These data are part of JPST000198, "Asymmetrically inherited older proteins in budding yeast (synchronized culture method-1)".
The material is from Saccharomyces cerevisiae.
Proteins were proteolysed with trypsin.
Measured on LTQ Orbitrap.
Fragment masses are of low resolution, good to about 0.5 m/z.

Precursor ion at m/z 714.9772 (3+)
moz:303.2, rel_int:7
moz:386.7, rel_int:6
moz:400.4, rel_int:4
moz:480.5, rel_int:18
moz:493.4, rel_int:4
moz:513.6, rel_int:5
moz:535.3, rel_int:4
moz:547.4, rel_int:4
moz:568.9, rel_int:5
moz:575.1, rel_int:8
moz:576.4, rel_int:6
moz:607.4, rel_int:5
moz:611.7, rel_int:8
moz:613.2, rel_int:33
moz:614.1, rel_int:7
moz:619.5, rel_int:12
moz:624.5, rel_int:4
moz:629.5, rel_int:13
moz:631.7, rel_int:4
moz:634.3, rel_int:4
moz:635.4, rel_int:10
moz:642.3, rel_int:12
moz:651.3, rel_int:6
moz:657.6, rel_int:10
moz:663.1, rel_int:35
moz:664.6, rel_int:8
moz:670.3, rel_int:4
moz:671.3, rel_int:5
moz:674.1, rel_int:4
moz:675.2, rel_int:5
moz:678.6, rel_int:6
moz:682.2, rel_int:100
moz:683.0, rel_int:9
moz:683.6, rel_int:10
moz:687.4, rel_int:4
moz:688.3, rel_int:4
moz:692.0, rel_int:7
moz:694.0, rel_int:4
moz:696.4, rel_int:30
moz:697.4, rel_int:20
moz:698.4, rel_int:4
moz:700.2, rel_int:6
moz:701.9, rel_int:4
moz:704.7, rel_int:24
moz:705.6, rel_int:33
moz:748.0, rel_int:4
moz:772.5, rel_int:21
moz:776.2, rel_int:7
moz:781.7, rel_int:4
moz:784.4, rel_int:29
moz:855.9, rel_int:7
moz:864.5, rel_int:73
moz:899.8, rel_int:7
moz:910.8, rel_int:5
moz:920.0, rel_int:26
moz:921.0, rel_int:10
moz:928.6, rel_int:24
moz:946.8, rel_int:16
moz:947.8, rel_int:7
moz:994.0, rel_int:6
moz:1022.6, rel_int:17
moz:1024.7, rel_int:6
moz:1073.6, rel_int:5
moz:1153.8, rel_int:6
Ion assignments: 682.2 -> y_17+++; 864.5 -> y_14++; 663.1 -> y_16+++; 784.4 -> y_13++; 928.6 -> y_8 or y_15++; 704.7 -> y_12++; 772.5 -> y_6; 1022.6 -> y_17++; 619.5 -> y_15+++; 575.1 -> y_10++; 303.2 -> y_2; 576.4 -> b_5; 994.0 -> y_16++; 675.2 -> y_5; 493.4 -> y_9++; 547.4 -> y_4; 624.5 -> y_11++
Interpretation: VGMQC(cam)C(cam)C(cam)VYGGVPKDEQR (prob. 0.99)
PTMs: carbamidomethylation on C5, carbamidomethylation on C6 and carbamidomethylation on C7; Calculated mass: 2141.9115 Da; Precursor mass error: -0.8 ppm; Share of listed intensity explained: 47%; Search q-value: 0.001; Source protein: ATP-dependent RNA helicase DBP3 (DBP3, P20447); Position in protein: 209-226; Protein's organism: Saccharomyces cerevisiae; Measured neutral mass: 2141.910 Da; Order not fixed by the main ion series: G10-V12, D15-E16, Q17-R18